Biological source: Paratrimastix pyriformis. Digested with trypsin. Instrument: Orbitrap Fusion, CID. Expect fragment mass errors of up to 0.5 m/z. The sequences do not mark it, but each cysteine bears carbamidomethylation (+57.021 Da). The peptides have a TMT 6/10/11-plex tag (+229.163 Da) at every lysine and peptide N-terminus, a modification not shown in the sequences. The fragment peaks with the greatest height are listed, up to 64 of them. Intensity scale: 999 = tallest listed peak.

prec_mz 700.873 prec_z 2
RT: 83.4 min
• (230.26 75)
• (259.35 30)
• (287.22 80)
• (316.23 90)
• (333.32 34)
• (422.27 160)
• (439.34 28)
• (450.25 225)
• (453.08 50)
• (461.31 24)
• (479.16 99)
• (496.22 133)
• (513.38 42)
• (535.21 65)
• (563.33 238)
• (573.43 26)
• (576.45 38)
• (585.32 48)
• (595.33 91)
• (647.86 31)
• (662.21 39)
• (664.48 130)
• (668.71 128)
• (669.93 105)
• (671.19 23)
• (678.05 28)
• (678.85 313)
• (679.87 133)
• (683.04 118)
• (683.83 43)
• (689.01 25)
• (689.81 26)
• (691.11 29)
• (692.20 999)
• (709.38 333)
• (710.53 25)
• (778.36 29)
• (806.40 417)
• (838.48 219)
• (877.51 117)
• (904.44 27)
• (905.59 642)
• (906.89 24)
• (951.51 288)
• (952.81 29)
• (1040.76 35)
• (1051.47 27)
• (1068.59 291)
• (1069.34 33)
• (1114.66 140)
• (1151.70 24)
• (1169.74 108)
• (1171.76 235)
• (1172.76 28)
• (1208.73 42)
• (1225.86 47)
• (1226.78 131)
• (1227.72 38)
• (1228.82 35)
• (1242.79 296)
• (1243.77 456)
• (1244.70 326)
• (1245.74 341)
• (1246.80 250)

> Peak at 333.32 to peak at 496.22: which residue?
The spacing comes out at 162.90. That corresponds to tyrosine (Y), residue mass 163.06.

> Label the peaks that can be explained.
333.32: y3+ +TGR
496.22: y4+ +Y
595.33: y5+ +V
709.38: y6+ +N
838.48: y7+ +E
951.51: y8+ +L
1114.66: y9+ +Y
287.22: b1+ +G
450.25: b2+ +Y
563.33: b3+ +L
806.40: b5+ +EN
905.59: b6+ +V
1068.59: b7+ +Y
1169.74: b8+ +T
1226.78: b9+ +G
316.23: y3-NH3+
479.16: y4-NH3+
1051.47: b7-NH3+
1151.70: b8-H2O+
1208.73: b9-H2O+
259.35: a1+
422.27: a2+
664.48: a4+
877.51: a6+
692.20: p-H2O++
710.53: y6+ isotope
1227.72: b9+ isotope

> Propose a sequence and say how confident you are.
GYLENVYTGR - 0.99

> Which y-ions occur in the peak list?
y3, y4, y5, y6, y7, y8 and y9.

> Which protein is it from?
Dynein regulatory complex subunit 3 (PAPYR_6008, A0ABQ8UGE3), residues 268 to 277.

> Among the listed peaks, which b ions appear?
b1, b2, b3, b5, b6, b7, b8 and b9.

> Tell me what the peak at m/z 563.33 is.
The peak at m/z 563.33 is assigned to b3+, which represents the first 3 residues (GYL), charge 1+.